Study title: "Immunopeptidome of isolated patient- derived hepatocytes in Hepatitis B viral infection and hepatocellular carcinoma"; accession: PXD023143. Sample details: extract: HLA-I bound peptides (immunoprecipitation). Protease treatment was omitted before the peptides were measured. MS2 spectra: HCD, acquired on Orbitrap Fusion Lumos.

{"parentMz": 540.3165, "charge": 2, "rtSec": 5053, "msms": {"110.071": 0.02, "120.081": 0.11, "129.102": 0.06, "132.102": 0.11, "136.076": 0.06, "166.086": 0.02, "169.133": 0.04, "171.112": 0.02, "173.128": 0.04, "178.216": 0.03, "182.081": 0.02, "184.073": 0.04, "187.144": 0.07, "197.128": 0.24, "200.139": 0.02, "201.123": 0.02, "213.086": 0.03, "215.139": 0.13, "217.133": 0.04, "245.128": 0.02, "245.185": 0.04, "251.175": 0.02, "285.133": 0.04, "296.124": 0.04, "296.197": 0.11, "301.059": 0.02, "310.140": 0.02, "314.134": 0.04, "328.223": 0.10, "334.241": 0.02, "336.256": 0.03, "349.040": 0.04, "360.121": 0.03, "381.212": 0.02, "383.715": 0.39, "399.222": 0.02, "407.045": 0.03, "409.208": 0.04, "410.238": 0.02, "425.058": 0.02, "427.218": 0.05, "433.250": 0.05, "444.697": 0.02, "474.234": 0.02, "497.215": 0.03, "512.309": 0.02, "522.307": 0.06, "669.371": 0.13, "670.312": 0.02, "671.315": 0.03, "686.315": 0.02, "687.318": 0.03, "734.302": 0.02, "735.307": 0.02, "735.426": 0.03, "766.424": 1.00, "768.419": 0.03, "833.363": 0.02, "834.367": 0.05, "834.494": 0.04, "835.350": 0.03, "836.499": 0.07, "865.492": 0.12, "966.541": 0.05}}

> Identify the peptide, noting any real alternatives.
LTVPFARYL, 0.99

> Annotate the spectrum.
y6: 766.424
y6++: 383.715
b2-H2O: 197.128
b2: 215.139
y5: 669.371
y7: 865.492
b3-H2O: 296.197
immonium F: 120.081
y1: 132.102
a2: 187.144
immonium Y: 136.076
y4: 522.307
y8: 966.541
y7++: 433.250
int. PF-CO: 217.133
int. TV-CO: 173.128
int. PF: 245.128
int. TV: 201.123

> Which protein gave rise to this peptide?
Histidine--tRNA ligase, cytoplasmic (HARS1, P12081), residues 131 to 139; number of other genes with the same peptide: 1.